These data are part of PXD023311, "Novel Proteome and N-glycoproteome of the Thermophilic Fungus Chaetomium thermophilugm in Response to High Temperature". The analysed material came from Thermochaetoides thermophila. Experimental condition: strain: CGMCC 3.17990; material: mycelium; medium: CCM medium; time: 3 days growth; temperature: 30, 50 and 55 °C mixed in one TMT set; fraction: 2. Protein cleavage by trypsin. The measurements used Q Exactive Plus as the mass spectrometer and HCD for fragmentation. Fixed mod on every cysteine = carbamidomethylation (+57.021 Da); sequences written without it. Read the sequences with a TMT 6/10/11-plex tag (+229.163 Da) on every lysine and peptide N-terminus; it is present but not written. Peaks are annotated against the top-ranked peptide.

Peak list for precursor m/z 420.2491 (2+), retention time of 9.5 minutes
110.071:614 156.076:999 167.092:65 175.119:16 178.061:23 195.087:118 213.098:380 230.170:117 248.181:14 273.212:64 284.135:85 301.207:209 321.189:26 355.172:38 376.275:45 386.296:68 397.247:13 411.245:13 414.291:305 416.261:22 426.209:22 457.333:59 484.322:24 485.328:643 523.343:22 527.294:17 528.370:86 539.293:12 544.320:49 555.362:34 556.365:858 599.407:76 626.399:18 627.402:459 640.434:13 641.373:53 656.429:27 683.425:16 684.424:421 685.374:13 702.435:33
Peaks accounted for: 156.076 (y1) | 213.098 (y2) | 284.135 (y3) | 355.172 (y4) | 426.209 (y5) | 539.293 (y6) | 301.207 (b1) | 414.291 (b2) | 485.328 (b3) | 556.365 (b4) | 627.402 (b5) | 684.424 (b6) | 195.087 (y2-H2O) | 273.212 (a1) | 386.296 (a2) | 457.333 (a3) | 528.370 (a4) | 599.407 (a5) | 656.429 (a6) | 411.245 (precursor-H2O++) | 110.071 (immonium H) | 230.170 (intact tag)
Peptide candidates:
1. ALAAAGH	0.99
Modifications: only the fixed ones
Elemental formula: C34[13C]4H63N10[15N]O10
Intensity explained: 92%
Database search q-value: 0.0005
Protein: 40S ribosomal protein S4 (CTHT_0012920, G0S1A6)
Organism: Chaetomium thermophilum
Order not fixed by the main ion series: none